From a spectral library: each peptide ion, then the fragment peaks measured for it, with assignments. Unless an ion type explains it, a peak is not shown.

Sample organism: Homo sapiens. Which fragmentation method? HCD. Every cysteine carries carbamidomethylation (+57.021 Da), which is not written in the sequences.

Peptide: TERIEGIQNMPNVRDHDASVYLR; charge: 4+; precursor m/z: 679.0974
771.400, 1000 (y13++)
136.077, 399 (imm Y)
686.351, 268 (b6+)
799.436, 224 (b7+)
893.942, 216 (y15++)
708.409, 191 (y6+)
104.054, 134 (imm M)
110.072, 133 (imm H)
1041.539, 131 (b9+)
101.072, 110 (imm Q)
514.602, 105 (y13+++)
175.120, 96 (y1+)
836.921, 91 (y14++)
927.498, 86 (b8+)
762.889, 82 (y13-NH3++)
629.329, 80 (b5+)
243.111, 78 (int QN)
637.374, 71 (y5+)
521.273, 69 (b9++)
171.114, 64 (int GI)
722.874, 59 (y12++)
464.252, 58 (b8++)
949.459, 56 (y16-NH3++)
451.271, 52 (y3+)
957.970, 50 (y16++)
823.437, 47 (y7+)
762.397, 44 (y13-H2O++)
960.498, 44 (y8+)
143.119, 39 (int GI-CO)
512.759, 38 (b9-NH3++)
885.431, 38 (y15-NH3++)
674.841, 37 (precursor-NH3++++)
400.223, 35 (b7++)
212.104, 32 (int PN)
582.304, 30 (int PNVRD)
675.091, 28 (precursor-NH3++++ 13C)
586.796, 28 (b10++)
187.073, 27 (int EG)
102.056, 26 (imm E)
616.317, 25 (y10++)
550.339, 25 (y4+)
Certainty: 99%